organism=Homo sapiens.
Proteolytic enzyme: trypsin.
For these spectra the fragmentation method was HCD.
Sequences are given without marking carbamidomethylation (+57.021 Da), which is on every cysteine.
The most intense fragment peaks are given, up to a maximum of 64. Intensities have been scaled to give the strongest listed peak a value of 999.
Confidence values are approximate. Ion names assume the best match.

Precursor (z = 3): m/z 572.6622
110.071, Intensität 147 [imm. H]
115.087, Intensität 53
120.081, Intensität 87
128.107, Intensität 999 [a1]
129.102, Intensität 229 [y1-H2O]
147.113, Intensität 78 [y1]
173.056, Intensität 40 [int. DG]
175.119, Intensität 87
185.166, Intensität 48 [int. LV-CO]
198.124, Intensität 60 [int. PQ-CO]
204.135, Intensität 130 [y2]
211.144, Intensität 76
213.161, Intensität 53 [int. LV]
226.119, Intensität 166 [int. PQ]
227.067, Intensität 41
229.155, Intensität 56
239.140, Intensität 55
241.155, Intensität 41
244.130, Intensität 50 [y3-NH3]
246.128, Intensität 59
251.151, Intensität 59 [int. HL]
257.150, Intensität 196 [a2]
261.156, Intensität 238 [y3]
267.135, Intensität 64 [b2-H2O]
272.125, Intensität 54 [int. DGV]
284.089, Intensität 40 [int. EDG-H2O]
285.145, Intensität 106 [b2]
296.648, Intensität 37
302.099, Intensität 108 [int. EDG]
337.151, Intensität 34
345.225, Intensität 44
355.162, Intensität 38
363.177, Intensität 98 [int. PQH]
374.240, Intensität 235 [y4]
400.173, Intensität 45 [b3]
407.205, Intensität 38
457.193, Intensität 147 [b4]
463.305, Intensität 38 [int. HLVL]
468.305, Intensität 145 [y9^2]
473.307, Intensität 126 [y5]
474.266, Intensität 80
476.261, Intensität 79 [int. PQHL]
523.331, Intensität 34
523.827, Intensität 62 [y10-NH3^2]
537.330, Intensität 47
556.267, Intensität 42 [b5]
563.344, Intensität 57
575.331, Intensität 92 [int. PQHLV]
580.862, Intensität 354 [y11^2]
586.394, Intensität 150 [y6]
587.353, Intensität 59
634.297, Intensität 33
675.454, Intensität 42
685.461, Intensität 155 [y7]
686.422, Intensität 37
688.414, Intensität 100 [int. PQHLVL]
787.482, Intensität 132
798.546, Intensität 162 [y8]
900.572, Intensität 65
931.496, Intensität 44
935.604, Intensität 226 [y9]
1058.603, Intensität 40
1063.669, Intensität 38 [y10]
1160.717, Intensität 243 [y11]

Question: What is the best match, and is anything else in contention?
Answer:
  [Acetyl]-IEDGVPQHLVLVLGGK - 0.99

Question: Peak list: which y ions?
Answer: y1, y2, y3, y4, y5, y6, y7, y8, y9, y10 and y11.

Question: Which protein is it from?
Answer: Collagen alpha-3(VI) chain (COL6A3, P12111), residues 1536 to 1551.

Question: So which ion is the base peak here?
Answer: Peak at m/z 128.107, assigned a1: the first residue (I), charge 1+, minus CO.

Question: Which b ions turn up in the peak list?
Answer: b2, b3, b4 and b5.